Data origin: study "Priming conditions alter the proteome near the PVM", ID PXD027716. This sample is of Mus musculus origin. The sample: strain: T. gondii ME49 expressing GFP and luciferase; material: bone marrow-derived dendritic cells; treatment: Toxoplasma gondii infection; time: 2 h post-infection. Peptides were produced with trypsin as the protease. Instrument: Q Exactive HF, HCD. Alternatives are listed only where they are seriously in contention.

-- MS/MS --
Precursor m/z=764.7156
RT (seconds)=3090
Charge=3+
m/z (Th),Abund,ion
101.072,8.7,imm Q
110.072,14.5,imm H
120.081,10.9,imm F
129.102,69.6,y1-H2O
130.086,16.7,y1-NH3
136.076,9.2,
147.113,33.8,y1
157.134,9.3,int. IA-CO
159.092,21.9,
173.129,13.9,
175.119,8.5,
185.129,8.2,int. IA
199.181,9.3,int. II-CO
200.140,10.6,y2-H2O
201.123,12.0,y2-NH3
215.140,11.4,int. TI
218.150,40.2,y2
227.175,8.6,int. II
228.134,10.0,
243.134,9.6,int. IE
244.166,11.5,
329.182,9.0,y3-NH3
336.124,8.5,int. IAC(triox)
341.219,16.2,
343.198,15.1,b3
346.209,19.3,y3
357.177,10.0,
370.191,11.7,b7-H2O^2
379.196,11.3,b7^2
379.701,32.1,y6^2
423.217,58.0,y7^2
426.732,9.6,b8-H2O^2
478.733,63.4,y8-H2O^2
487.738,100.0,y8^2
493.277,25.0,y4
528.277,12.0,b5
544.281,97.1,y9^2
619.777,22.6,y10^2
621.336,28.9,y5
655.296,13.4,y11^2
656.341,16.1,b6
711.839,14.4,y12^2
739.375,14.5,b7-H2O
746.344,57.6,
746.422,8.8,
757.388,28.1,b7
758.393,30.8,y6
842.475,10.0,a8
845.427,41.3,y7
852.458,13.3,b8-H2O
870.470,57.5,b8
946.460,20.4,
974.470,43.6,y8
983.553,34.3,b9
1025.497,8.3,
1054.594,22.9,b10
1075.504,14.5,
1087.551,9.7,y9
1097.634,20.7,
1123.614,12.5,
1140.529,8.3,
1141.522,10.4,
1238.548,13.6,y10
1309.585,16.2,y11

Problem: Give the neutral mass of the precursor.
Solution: With 1.00728 as the proton mass, (m/z − 1.00728) × 3 = 2291.125 Da.

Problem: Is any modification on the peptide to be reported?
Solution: Yes, the peptide carries trioxidation on C11.

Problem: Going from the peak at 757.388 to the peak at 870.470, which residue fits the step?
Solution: It works out to 113.082, which fits leucine or isoleucine (L/I) (residue mass 113.084).

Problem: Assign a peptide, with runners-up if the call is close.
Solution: KVDGQQTIIAC(triox)IESHQFQAK
Confidence: 90%
Runners-up: nothing close

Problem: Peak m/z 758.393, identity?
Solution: m/z 758.393 is assigned as y6, that is, the last 6 residues (HQFQAK), charge 1+.

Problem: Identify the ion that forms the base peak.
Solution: Peak at m/z 487.738, assigned y8^2: the last 8 residues (ESHQFQAK), charge 2+.

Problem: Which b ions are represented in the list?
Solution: b3, b5, b6, b7, b8, b9 and b10.

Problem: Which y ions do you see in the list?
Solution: y1, y2, y3, y4, y5, y6, y7, y8, y9, y10, y11 and y12.